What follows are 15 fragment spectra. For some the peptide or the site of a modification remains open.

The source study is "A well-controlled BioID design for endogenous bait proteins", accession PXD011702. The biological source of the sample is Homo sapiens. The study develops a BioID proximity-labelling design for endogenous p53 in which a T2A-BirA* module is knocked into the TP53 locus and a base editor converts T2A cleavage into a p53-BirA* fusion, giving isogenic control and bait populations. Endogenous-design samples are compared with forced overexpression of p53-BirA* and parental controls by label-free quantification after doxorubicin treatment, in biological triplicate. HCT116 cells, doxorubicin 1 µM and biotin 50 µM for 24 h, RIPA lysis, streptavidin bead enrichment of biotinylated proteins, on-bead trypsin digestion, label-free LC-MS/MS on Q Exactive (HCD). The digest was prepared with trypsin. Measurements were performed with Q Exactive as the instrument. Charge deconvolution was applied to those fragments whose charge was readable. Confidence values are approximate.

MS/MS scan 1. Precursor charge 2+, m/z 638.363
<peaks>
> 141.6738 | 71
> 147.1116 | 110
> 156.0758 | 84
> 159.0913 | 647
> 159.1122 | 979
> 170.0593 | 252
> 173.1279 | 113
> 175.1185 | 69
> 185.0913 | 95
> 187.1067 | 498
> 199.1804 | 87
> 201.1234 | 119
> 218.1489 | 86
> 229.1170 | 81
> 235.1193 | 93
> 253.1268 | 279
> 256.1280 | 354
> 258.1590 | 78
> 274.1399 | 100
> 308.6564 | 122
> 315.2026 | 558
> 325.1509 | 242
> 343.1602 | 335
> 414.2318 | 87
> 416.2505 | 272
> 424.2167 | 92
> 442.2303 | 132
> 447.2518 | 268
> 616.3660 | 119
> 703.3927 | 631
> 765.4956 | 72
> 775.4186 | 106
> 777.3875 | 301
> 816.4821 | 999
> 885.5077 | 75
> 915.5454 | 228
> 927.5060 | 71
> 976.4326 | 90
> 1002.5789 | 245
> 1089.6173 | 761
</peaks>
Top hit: SVSSVLSSLTPAK (confidence 99%)
Modifications: none
Elemental formula: C55H98N14O20
Intensity explained: 65%
Source protein: Metastasis-associated protein MTA1 (MTA1, Q13330)
Assignments:
- y1, 147.1116
- a2, 159.1122
- b2, 187.1067
- y2-17, 201.1234
- y2, 218.1489
- b3-18, 256.1280
- b3, 274.1399
- y3, 315.2026
- b4-18, 343.1602
- y4, 416.2505
- b5-18, 442.2303
- y6, 616.3660
- y7, 703.3927
- y8, 816.4821
- y9, 915.5454
- y10, 1002.5789
- y11, 1089.6173

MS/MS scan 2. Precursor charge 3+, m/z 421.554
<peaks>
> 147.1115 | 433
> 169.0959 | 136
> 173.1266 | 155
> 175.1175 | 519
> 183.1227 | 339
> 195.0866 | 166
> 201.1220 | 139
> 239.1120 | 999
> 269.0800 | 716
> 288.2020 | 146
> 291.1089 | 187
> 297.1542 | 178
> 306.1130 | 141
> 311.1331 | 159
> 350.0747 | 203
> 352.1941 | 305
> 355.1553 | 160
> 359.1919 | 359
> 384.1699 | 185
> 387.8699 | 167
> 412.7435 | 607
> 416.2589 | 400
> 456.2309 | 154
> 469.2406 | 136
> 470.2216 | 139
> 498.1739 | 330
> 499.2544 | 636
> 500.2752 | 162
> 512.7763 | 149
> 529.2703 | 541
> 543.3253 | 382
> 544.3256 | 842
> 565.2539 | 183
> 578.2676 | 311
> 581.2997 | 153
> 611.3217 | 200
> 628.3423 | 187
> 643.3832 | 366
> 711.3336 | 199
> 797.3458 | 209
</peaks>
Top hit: THLSLSHQPDK (confidence 99%)
Modifications: none
Elemental formula: C54H87N17O18
Intensity explained: 26%
Source protein: Monofunctional C1-tetrahydrofolate synthase, mitochondrial (MTHFD1L, Q6UB35)
Assignments:
- y1, 147.1115
- b2, 239.1120
- b3, 352.1941
- y3, 359.1919
- y10(3+), 387.8699
- y8(2+), 456.2309
- y4-18, 469.2406
- y4-17, 470.2216
- y9(2+), 512.7763
- y10(2+), 581.2997
- y6, 711.3336

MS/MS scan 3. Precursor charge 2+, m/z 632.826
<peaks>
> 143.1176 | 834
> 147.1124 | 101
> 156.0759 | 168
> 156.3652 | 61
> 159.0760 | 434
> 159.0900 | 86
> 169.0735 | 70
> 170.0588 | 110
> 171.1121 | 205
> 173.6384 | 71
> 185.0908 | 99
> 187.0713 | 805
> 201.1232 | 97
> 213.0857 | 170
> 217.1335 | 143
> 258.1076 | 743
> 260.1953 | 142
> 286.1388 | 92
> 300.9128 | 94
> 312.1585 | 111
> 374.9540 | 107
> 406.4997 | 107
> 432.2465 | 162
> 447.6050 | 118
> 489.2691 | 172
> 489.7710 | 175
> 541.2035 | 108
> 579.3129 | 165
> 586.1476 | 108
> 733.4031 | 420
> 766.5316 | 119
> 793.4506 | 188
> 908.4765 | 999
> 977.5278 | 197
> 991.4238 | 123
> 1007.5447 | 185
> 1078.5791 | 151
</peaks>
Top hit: DAAVDTLFGDLK (confidence 99%)
Modifications: none
Elemental formula: C56H89N13O20
Intensity explained: 63%
Source protein: Nuclear prelamin A recognition factor (NARF, Q9UHQ1)
Assignments:
- internal AV-28, 143.1176
- y1, 147.1124
- a2, 159.0760
- internal AV, 171.1121
- b2, 187.0713
- b3, 258.1076
- y2, 260.1953
- internal AVD, 286.1388
- y4, 432.2465
- y5, 579.3129
- y7, 793.4506
- y8, 908.4765
- y9, 1007.5447
- y10, 1078.5791

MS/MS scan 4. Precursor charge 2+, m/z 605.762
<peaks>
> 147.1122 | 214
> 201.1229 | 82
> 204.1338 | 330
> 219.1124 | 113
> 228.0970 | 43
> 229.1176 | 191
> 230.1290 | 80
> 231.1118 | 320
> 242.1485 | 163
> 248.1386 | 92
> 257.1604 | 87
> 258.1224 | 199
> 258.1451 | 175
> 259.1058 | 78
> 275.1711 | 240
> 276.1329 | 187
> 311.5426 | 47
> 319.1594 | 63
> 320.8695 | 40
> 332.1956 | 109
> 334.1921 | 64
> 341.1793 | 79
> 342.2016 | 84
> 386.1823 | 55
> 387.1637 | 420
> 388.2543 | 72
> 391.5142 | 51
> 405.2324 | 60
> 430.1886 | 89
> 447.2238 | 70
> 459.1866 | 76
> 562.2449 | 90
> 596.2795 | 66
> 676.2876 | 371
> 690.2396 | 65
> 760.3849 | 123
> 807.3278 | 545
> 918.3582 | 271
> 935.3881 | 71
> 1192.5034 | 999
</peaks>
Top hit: QFQMNDQDGK (confidence 99%)
Modifications: none
Elemental formula: C49H75N15O19S
Intensity explained: 48%
Source protein: Protein PRRC2B (PRRC2B, Q5JSZ5)
Assignments:
- y1, 147.1122
- y2, 204.1338
- a2, 248.1386
- b2-18, 258.1224
- b2-17, 259.1058
- b2, 276.1329
- y3, 319.1594
- b3-18, 386.1823
- b3-17, 387.1637
- y4-17, 430.1886
- y8-18(2+), 459.1866
- y5, 562.2449
- y6, 676.2876
- y7, 807.3278
- y8-17, 918.3582
- y8, 935.3881

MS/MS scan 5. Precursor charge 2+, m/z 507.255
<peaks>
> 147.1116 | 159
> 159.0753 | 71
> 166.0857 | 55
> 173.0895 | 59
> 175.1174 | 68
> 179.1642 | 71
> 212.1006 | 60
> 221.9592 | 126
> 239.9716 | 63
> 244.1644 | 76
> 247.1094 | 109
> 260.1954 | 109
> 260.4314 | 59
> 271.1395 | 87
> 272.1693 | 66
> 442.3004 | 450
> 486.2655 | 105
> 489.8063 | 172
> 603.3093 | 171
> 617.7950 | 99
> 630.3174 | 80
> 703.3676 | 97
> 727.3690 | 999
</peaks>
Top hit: SAQPASAEPR (confidence 85%)
Modifications: none
Elemental formula: C41H68N14O16
Intensity explained: 40%
Source protein: Talin-1 (TLN1, Q9Y490)
Assignments:
- b2, 159.0753
- y1, 175.1174
- y5-18(2+), 271.1395
- y2, 272.1693
- y6, 630.3174
- y7, 727.3690

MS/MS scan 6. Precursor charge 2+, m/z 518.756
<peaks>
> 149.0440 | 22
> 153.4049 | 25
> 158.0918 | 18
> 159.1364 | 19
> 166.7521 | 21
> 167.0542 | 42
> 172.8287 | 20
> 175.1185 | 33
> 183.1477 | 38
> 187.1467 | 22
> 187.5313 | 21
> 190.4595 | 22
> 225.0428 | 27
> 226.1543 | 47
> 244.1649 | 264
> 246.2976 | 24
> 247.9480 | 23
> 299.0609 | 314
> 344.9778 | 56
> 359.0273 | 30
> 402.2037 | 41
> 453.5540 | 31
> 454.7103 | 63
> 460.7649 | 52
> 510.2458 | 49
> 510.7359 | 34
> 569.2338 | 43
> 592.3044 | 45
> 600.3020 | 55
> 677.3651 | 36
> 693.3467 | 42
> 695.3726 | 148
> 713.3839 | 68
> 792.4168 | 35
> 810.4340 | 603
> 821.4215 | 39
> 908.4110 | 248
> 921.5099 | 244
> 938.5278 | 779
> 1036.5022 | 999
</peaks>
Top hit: none found

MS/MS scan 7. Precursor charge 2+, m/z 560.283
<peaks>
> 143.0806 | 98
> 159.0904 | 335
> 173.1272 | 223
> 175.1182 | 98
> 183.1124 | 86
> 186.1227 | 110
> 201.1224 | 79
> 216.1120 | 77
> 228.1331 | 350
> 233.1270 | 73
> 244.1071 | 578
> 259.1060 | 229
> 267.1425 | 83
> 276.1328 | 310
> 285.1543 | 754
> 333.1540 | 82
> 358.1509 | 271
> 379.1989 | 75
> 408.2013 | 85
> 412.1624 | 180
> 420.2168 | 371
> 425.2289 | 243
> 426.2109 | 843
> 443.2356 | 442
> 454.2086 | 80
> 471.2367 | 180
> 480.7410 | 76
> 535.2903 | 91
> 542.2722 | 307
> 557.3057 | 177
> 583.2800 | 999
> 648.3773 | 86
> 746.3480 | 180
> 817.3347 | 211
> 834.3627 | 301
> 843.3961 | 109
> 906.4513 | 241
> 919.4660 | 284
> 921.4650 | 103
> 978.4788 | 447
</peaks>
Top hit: unidentified

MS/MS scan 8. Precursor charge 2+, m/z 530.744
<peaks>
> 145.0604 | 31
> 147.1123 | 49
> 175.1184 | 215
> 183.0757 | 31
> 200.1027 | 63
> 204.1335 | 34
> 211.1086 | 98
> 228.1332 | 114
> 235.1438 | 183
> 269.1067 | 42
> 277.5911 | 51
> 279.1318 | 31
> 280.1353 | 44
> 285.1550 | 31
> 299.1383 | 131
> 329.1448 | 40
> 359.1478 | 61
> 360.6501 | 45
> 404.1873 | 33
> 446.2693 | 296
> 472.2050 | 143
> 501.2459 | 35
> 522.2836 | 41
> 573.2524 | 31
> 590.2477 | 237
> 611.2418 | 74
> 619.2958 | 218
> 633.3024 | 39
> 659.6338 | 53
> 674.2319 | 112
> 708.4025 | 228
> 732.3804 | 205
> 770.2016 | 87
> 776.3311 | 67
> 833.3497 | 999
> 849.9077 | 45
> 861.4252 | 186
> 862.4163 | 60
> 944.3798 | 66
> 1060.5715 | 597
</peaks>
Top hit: unknown

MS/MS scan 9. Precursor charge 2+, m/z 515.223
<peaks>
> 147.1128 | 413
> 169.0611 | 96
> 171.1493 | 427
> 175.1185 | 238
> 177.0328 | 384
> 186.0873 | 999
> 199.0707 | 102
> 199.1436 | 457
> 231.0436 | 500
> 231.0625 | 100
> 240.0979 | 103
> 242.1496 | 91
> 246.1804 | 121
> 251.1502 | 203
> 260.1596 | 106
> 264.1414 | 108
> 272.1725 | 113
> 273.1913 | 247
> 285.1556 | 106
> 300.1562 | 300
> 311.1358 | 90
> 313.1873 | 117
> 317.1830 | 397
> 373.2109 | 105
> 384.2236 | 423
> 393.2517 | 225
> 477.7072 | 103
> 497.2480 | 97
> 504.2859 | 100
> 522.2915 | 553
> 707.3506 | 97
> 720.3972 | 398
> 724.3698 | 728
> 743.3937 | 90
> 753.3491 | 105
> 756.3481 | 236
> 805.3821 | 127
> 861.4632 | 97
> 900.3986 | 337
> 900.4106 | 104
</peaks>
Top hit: unassigned

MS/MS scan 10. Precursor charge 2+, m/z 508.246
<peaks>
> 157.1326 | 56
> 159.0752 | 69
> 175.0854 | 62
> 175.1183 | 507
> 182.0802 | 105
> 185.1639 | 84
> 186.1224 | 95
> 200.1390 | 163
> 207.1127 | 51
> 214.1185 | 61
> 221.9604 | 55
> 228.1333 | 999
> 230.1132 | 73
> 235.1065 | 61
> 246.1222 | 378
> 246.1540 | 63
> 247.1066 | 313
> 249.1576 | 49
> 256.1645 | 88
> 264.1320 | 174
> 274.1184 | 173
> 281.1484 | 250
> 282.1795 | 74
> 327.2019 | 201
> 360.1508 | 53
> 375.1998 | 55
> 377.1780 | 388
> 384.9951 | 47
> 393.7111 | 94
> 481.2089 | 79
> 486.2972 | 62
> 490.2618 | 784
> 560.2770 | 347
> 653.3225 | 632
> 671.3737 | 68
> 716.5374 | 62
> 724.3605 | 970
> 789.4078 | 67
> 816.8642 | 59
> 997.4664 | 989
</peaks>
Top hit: QYAYLSDR (confidence 95%)
Modifications: none
Elemental formula: C45H66N12O15
Intensity explained: 42%
Source protein: Transcriptional regulator Kaiso (ZBTB33, Q86T24)
Assignments:
- y1, 175.1183
- internal YA-28, 207.1127
- internal YA, 235.1065
- a2, 264.1320
- b2-18, 274.1184
- y3-17, 360.1508
- y3, 377.1780
- y4, 490.2618
- y5, 653.3225
- y6, 724.3605

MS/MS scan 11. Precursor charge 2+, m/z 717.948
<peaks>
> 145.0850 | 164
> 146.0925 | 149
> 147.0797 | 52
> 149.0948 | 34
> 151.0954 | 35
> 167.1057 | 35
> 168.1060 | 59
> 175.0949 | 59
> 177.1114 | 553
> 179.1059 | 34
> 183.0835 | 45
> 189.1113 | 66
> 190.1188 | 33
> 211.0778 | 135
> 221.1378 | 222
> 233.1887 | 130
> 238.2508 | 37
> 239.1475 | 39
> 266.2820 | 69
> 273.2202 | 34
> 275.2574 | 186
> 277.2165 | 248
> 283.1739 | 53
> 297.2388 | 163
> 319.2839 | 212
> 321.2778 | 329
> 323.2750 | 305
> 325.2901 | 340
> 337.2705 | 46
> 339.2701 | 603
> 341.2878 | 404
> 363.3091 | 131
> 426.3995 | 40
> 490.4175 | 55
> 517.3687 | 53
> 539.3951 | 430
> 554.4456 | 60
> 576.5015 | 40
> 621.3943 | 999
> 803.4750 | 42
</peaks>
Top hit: not identified

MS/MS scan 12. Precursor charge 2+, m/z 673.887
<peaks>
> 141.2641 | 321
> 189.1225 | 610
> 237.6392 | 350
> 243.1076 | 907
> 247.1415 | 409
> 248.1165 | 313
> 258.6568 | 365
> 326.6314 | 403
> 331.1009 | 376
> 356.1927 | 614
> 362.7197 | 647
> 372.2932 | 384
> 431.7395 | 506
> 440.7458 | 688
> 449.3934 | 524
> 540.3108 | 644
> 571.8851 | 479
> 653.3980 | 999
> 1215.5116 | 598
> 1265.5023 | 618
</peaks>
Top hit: unidentified

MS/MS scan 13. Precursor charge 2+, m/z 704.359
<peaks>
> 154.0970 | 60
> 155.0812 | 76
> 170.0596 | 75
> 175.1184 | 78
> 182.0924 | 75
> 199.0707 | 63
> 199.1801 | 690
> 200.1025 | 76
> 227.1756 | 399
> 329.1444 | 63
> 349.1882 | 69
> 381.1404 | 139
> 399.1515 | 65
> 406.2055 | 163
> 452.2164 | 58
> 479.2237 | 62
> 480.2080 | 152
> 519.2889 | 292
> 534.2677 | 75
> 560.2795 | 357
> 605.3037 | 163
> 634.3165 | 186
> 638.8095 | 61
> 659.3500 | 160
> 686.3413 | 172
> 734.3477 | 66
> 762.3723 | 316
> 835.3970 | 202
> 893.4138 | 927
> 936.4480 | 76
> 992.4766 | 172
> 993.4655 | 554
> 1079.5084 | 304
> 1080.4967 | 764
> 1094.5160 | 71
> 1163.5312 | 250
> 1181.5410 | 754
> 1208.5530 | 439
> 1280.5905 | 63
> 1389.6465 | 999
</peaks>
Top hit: no reliable match

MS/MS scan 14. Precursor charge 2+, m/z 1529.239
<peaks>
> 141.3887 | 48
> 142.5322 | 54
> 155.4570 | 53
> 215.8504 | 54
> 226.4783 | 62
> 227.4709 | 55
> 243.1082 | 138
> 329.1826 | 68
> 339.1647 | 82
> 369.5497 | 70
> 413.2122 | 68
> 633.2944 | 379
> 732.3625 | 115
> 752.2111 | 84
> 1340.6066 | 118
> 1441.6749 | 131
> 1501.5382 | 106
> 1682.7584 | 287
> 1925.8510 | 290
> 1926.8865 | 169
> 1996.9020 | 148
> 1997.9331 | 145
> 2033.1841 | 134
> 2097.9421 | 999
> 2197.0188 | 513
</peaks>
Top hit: none found

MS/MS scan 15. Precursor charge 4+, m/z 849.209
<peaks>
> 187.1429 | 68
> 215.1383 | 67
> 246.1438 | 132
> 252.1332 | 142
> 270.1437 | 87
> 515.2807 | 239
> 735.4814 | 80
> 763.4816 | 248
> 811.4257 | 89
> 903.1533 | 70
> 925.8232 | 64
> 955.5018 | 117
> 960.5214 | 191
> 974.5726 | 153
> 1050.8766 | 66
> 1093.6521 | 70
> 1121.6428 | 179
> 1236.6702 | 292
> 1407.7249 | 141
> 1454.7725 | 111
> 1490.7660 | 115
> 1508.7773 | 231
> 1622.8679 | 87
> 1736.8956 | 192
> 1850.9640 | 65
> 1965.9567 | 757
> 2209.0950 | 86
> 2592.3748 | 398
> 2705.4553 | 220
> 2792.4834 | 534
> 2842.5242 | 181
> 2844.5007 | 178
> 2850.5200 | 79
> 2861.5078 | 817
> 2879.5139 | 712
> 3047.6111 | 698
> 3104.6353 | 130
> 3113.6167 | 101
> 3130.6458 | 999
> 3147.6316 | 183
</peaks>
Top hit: unidentified